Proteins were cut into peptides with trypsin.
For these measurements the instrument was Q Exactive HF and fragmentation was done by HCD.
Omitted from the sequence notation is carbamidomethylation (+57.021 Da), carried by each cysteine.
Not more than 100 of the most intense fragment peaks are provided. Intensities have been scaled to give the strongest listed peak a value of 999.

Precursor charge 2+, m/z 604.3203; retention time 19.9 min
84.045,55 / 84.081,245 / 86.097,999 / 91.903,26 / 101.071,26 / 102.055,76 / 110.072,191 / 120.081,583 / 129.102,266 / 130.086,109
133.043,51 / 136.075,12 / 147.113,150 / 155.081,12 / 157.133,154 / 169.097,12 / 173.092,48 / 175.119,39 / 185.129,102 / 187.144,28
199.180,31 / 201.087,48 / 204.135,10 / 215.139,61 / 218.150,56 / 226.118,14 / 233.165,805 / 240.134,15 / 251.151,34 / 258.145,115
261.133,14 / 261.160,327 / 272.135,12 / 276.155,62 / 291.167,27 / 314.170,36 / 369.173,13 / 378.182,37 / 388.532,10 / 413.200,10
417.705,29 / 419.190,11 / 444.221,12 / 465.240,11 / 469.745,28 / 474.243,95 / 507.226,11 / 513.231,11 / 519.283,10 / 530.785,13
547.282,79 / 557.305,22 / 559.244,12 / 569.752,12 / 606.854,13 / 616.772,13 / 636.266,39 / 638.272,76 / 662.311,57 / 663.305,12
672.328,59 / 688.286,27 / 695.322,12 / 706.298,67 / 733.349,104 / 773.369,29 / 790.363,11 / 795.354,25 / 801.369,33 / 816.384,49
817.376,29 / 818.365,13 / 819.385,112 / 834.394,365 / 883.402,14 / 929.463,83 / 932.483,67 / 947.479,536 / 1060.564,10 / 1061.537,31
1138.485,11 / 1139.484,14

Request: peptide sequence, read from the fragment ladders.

Precursor record: m/z 604.3203 | charge 2+ | neutral mass 1206.626 Da.

y series read C-terminus first; origin at water plus a proton (19.018):
y1 147.113: +128.095 = K
y2 276.155: +129.042 = E
y4 547.282: +271.127 = a mass that would fit D + R
y5 662.311: +115.029 = D
y6 733.349: +71.038 = A
y7 834.394: +101.045 = T
y8 947.479: +113.085 = L/I
y9 1060.564: +113.085 = L/I
How far from the last y ion to MH+? 147.07 = F

b ladder from the N-terminus, baseline proton = 1.007:
b2 261.160: +260.153 = a mass that would fit F + L/I
b ion 932.483: +671.323 = an unresolved gap
Going from the last b ion to the whole peptide (MH+ minus water): 257.14 = a mass that would fit E + K, or R + T

Putting the steps together: FLLTAD<271.127>EK. This is not a full sequence. L stands for leucine or isoleucine, which have the same mass.

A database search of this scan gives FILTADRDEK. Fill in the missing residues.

271.127 Da is RD, whose residues add up to 271.128.
Calculated mass 1206.624 Da; observed 1206.626 Da.

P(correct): 0.99
Ion assignments:
mz,ion
86.097,immonium L/I
233.165,a2
120.081,immonium F
947.479,y8
834.394,y7
261.160,b2
129.102,y1-H2O
84.081,immonium K-NH3
147.113,y1
258.145,y2-H2O
130.086,y1-NH3
733.349,y6
474.243,y8^2+
929.463,y8-H2O
547.282,y4
102.055,immonium E
932.483,b8
276.155,y2
215.139,int. LT
662.311,y5
84.045,immonium E-H2O
816.384,y7-H2O
173.092,int. TA
817.376,y7-NH3
417.705,y7^2+
187.144,int. LT-CO
530.785,y9^2+
155.081,int. TA-H2O
444.221,int. TADR
272.135,int. DR
465.240,y8-H2O^2+
1060.564,y9